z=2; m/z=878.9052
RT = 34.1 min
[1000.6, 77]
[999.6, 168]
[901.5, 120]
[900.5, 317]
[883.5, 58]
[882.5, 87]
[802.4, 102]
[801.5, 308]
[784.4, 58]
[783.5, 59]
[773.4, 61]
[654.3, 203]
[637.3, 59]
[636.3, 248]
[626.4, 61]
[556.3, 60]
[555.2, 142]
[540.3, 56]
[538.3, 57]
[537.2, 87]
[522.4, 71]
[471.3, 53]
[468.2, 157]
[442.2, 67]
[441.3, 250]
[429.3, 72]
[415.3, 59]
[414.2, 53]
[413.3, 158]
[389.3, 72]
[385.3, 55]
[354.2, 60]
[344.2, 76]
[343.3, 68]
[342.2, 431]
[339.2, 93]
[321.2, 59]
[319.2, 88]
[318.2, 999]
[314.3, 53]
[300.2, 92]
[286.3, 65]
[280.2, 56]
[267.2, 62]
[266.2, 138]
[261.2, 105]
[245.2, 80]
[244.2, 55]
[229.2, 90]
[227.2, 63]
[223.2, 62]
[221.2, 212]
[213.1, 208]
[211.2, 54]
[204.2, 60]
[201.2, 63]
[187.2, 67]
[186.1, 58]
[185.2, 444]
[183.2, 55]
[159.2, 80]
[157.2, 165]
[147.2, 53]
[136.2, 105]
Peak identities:
b_2-17	185.2
y_2	221.2
y_3-18	300.2
y_3	318.2
b_3-18	321.2
b_3	339.2
b_4	468.2
b_5-18	537.2
b_5	555.2
b_5 13C	556.3
a_6	626.4
b_6-18	636.3
b_6	654.3
a_7	773.4
b_7-18	783.5
b_7	801.5
b_7 13C	802.4
b_8-18	882.5
b_8	900.5
b_8 13C	901.5
b_9	999.6
b_9 13C	1000.6
Possible identities:
1. NSHESVFVVPDEVPSD - 99%
Modified residues: none
Molecular formula: C76H113N19O29
Calculated mass: 1755.7952 Da
Precursor error: +0.4 ppm
Explained intensity: 53%
Cleavages seen: 9 of 15
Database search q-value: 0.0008
Protein's organism: Apis mellifera
Neutral mass: 1755.796 Da
Termini: one end was not made by the enzyme
Residues whose order the peaks leave open: N1-H3, P10-V13, S15-D16

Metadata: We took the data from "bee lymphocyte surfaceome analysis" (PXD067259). The sample is from Apis mellifera. Experimental condition: material: hemocytes; extract: cell-surface tryptic shaving peptides. The digest was prepared with trypsin. Spectra were recorded on Orbitrap Exploris 240 using HCD fragmentation. Low-resolution MS/MS; allow 0.5 m/z on fragment masses.